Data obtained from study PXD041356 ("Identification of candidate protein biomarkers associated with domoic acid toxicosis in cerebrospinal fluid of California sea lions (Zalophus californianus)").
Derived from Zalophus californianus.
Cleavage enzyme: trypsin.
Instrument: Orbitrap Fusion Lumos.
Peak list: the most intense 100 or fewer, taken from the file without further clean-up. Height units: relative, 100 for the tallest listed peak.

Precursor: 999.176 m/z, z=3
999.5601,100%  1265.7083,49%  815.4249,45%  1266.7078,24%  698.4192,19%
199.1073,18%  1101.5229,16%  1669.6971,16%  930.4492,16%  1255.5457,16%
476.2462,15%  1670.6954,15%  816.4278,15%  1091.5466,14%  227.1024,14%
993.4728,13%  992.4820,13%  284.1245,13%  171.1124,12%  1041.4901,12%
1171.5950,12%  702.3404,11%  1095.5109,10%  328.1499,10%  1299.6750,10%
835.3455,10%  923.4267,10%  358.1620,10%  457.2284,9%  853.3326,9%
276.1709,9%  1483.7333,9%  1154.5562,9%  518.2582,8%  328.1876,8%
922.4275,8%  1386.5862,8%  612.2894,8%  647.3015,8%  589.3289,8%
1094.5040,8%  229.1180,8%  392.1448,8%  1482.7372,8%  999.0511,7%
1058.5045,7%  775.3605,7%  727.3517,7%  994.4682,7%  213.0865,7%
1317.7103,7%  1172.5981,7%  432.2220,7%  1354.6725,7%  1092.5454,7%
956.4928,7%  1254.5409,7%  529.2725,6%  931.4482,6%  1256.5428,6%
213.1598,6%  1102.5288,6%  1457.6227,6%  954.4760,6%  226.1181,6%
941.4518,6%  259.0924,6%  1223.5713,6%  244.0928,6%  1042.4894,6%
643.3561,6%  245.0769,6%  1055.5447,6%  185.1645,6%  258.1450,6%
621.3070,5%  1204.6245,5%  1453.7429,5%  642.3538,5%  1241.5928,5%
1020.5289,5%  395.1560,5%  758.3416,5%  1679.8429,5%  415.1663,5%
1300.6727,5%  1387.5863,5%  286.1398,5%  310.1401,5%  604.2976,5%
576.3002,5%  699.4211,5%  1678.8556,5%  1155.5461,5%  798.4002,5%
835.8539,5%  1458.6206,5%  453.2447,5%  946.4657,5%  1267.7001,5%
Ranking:
* IGDYVQQHGGVSLVEELLQDPELSQNK	very strong, 99%
PTMs: none
Elemental formula: C130H207N35O46
Explained intensity: 25%
Cleavages seen: 13 of 26
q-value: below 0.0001
Source protein: Histidine--tRNA ligase, cytoplasmic (HARS1, A0A6J2E4H5)
Position in protein: 267-293
Species: Zalophus californianus
Measured neutral mass: 2994.506 Da
Order not shown by the fragments: I1-G2, Y4-H8, G9-V11, E15-L17, P21-E22, S24-K27
Fragment ions: 171.1124: b2; 258.1450: a3; 286.1398: b3; 358.1620: int VEE; 476.2462: y4; 589.3289: y5; 612.2894: b12-H2O 2+; 621.3070: b12 2+; 798.4002: y7-NH3; 815.4249: y7; 816.4278: y7 M+1; 923.4267: b8-H2O; 930.4492: y8; 931.4482: y8 M+1; 941.4518: b8; 1041.4901: y9-NH3; 1042.4894: y9-NH3 M+1; 1058.5045: y9; 1154.5562: b11; 1171.5950: y10; 1172.5981: y10 M+1; 1223.5713: b12-H2O; 1241.5928: b12; 1354.6725: b13; 1453.7429: b14